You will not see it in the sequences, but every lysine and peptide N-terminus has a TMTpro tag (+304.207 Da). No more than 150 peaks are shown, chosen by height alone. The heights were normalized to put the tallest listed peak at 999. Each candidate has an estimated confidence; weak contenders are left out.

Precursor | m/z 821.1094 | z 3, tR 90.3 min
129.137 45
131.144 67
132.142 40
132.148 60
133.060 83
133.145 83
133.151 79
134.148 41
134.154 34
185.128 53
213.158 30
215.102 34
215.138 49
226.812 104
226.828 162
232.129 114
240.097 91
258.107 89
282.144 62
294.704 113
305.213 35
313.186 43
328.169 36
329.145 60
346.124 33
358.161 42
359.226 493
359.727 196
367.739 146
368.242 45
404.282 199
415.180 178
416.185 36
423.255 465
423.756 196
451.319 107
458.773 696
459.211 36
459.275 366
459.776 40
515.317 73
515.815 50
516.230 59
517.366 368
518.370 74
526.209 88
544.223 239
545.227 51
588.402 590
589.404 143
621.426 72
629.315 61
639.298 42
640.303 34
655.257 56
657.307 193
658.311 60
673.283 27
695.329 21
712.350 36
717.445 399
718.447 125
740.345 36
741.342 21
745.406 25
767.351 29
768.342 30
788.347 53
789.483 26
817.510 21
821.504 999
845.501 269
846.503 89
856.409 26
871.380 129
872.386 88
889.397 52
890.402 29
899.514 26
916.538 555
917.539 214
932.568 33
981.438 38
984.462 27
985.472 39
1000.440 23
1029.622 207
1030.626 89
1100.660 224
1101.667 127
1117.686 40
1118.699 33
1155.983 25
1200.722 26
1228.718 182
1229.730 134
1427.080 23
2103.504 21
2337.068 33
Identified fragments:
y2	232.129
b1	404.282
b2	517.366
b3	588.402
b4	717.445
b5	845.501
b6	916.538
b7	1029.622
b8	1100.660
b9	1228.718
y2-17	215.102
b6-17	899.514
a5	817.510
a9	1200.722
internal-QAL	313.186
internal-AEQ	329.145
internal-TDE	346.124
internal-DEL	358.161
internal-PTTD	415.180
internal-TDEL	459.211
internal-PTTDE	544.223
internal-PTTDEL	657.307
cleaved tag	305.213
reporter ion	129.137
reporter ion	131.144
reporter ion	132.142
reporter ion	132.148
reporter ion	133.145
reporter ion	133.151
reporter ion	134.148
reporter ion	134.154
internal-PTTD iso1	416.185
b2 iso1	518.370
internal-PTTDE iso1	545.227
b3 iso1	589.404
internal-PTTDEL iso1	658.311
b4 iso1	718.447
b5 iso1	846.503
b6 iso1	917.539
b7 iso1	1030.626
b8 iso1	1101.667
b9 iso1	1229.730
Peptide matches: {"VLAEQALAQPTTDELMTLVN": 0.99}
Error: -1.7 ppm | Intensity explained: 48% | Cleavages seen: 10 of 19 | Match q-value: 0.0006 | Cleavage: one end was not made by the enzyme | Residues the ladder does not order: P10-L18, V19-N20

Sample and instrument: Digestion enzyme: trypsin. Tandem mass spectra were obtained on Orbitrap Fusion Lumos.